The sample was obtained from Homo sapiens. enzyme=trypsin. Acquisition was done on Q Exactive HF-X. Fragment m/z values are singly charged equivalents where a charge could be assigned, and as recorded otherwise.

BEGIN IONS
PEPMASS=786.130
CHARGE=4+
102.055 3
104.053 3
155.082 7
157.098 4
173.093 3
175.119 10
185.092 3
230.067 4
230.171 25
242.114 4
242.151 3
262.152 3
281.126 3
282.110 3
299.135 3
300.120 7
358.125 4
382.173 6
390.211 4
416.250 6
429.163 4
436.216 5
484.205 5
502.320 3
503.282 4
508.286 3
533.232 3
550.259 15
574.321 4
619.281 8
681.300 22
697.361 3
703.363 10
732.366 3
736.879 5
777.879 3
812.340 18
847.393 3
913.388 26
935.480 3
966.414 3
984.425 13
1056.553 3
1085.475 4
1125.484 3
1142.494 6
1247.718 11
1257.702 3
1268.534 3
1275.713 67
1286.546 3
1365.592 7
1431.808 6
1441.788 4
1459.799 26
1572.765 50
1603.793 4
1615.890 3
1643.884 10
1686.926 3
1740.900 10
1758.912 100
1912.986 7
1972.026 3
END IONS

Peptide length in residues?
The peptide has 27 residues.

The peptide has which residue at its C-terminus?
That is arginine (R).

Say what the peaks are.
175.119: y1 +R, 262.152: y2 +S, 436.216: y4 +SS, 550.259: y5 +N, 681.300: y6 +M, 812.340: y7 +M, 913.388: y8 +T, 984.425: y9 +A, 1085.475: y10 +T, 1142.494: y11 +G, 1286.546: y13 +GS, 416.250: b1 +[TMT6plex]-W, 503.282: b2 +S, 574.321: b3 +A, 703.363: b4 +E, 1275.713: b8, 1459.799: b10 +PS, 1643.884: b12 +PS, 1758.912: b13 +D, 1912.986: b15 +PG, 533.232: y5-NH3, 966.414: y9-H2O, 484.205: y9-NH3 2+, 1268.534: y13-H2O, 1365.592: y14-H2O, 1257.702: b8-H2O, 1441.788: b10-H2O, 1740.900: b13-H2O, 1247.718: a8, 1431.808: a10, 1615.890: a12, 155.082: internal-PG, 157.098: internal-PS-CO, 173.093: internal-TA, 185.092: internal-PS, 242.114: internal-PGS, 282.110: internal-PSD-H2O, 299.135: internal-PGSG, 300.120: internal-PSD, 502.320: internal-SGK[TMT6plex], 102.055: imm(E), 104.053: imm(M), 230.171: whole tag

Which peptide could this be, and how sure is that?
{"[TMT6plex]-WSAEASGK[TMT6plex]PSPSDPGSGTATMMNSSSR": "99%"}